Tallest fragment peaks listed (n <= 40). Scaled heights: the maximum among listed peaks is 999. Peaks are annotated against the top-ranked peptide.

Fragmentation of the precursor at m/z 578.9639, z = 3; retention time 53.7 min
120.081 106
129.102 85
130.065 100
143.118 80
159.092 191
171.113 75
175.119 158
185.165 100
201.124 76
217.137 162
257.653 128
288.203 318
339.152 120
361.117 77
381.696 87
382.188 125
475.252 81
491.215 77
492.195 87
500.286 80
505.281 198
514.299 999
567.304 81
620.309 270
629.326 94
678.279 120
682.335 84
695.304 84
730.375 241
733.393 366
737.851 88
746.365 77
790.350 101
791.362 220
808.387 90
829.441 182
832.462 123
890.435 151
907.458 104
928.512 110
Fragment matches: 505.281 (y5) | 620.309 (y6) | 733.393 (y7) | 832.462 (y8) | 171.113 (b2) | 129.102 (y1-H2O) | 928.512 (y9-NH3) | 143.118 (a2) | 361.117 (internal DGGM)
Candidate: VANMSGTELVIDGGMLK
Confidence: 90%
Error: +0.4 ppm; Matched intensity: 23%; From protein: Oxidoreductase short-chain type dehydrogenase/reductase (FRAAL4633, Q0RGW1); Residues whose order the peaks leave open: V1-A2, N3-L9, G13-K17

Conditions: The sample analysed here came from Frankia alni ACN14a. Conditions of this sample: strain: ACN14a. The sample was digested using trypsin. The instrument used was Q Exactive.